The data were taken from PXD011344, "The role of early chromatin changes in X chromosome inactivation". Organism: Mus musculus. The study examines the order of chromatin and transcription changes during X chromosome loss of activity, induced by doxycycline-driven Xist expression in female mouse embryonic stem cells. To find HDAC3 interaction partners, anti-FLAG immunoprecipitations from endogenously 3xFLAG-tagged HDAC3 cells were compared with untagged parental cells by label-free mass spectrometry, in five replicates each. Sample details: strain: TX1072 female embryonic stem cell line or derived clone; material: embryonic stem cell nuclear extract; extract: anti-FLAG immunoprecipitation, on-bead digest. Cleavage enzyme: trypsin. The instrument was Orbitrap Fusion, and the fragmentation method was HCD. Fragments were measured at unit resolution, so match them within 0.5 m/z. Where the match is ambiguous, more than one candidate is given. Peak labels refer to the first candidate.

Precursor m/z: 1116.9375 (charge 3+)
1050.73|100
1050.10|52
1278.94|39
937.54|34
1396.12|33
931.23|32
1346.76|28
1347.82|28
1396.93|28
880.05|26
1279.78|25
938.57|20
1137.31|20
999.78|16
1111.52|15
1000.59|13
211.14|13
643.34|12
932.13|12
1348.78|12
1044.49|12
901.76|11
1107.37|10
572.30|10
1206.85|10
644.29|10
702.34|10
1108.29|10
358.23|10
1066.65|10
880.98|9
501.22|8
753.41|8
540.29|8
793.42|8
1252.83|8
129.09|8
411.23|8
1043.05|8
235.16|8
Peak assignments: b4 (411.23), b5-18 (540.29), y7 (753.41), y27^3 (931.23), y9 (937.54), y9 iso1 (938.57), b20^2 or y30^3 (1050.10), y22^2 (1137.31), y25^2 (1278.94), y13 (1346.76), y13 iso1 (1347.82), y27^2 (1396.12)
Proposed sequence: TVPLFPHPSVPSLSPTESKPALQPSPPTSPVR selected as M+1, probability 0.60; or TVPLFPHPSVPSLSPTESKPALQ[Deamidated]PSPPTSPVR, probability 0.20
Deamidation and a 13C precursor both add about 1 Da.
Protein match: Pleckstrin homology domain-containing family A member 7 (Plekha7, Q3UIL6) | Location: 840-871 | Measured neutral mass: 3347.791 Da (M+1 peak)